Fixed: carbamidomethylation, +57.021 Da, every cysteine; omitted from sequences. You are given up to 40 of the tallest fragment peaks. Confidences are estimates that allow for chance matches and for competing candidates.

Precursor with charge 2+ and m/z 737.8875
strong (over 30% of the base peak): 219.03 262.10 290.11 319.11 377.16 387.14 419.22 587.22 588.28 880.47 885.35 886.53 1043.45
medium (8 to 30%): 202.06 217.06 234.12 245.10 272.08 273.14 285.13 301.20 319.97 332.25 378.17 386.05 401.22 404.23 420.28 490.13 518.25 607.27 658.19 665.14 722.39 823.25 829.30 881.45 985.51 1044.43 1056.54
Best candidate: FNGLYGTGFVSGKK [99%]
PTMs: none
Elemental formula: C69H103N17O19
Cleavages seen: 8 of 13
Protein: Peptidyl-tRNA hydrolase (pth, P37470)
Position in protein: 42-55
Organism: Bacillus subtilis
Precursor neutral mass: 1473.760 Da
Peak identities:
y3	332.25
y4	419.22
y5	518.25
y7	722.39
y9	880.47
y10	1043.45
y12^2+	607.27
b2	262.10
b3	319.11
b10	1056.54
y4-H2O	401.22
b2-NH3	245.10
b3-H2O	301.20
a2	234.12
a4	404.23
y4 iso1	420.28
y9 iso1	881.45
y10 iso1	1044.43

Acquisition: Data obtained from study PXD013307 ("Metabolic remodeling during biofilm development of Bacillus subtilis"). The sample was sourced from Bacillus subtilis subsp. subtilis NCIB 3610 = ATCC 6051 = DSM 10. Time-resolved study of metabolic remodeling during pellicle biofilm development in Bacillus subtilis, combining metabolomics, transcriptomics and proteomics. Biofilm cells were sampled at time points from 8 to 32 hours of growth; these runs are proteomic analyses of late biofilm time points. Sample details: strain: NCIB 3610; material: pellicle biofilm cells; time: 28 h. Peptides were produced with trypsin as the protease. Which fragmentation method? HCD. Fragment masses are of low resolution, good to about 0.5 m/z.